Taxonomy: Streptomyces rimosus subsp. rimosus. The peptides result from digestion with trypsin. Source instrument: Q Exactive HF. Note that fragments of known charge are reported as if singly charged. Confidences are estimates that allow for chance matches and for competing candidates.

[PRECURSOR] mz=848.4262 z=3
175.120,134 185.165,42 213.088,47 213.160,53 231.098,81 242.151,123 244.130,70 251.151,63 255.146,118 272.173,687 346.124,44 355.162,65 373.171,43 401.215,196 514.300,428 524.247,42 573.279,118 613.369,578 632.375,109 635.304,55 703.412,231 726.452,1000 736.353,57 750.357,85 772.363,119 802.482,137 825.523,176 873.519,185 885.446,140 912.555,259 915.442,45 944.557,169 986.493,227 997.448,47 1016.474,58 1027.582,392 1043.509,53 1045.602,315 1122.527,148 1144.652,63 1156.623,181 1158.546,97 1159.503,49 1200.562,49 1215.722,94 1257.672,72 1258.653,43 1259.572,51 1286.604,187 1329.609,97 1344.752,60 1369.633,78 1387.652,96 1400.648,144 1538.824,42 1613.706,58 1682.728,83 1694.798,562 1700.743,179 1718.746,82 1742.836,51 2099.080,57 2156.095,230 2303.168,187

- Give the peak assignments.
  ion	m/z
y1	175.12
y2	272.17
y3	401.22
y4	514.30
y5	613.37
y6	726.45
y7	825.52
y8	912.56
y9	1027.58
y10	1156.62
y11	1257.67
b3	244.13
b4	373.17
b6	635.30
b7	772.36
b8	885.45
b9	986.49
b10	1043.51
b11	1158.55
b12	1286.60
b13	1387.65
b16	1718.75
y2-NH3	255.15
b4-H2O	355.16
b13-H2O	1369.63
b15-H2O	1613.71
b16-H2O	1700.74
int(VL-CO)	185.17
int(TE-H2O)	213.09
int(VL)	213.16
int(TE)	231.10
int(HL)	251.15
int(TED)	346.12

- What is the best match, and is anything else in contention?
  1. AATEYVHLTGDQTEDSVLVLEPR: near certain

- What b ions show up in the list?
  b3, b4, b6, b7, b8, b9, b10, b11, b12, b13 and b16.

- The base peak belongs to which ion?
  m/z 726.452 is due to y6, that is, the last 6 residues (LVLEPR), charge 1+.

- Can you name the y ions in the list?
  y1, y2, y3, y4, y5, y6, y7, y8, y9, y10 and y11.

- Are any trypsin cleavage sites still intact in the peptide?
  Zero.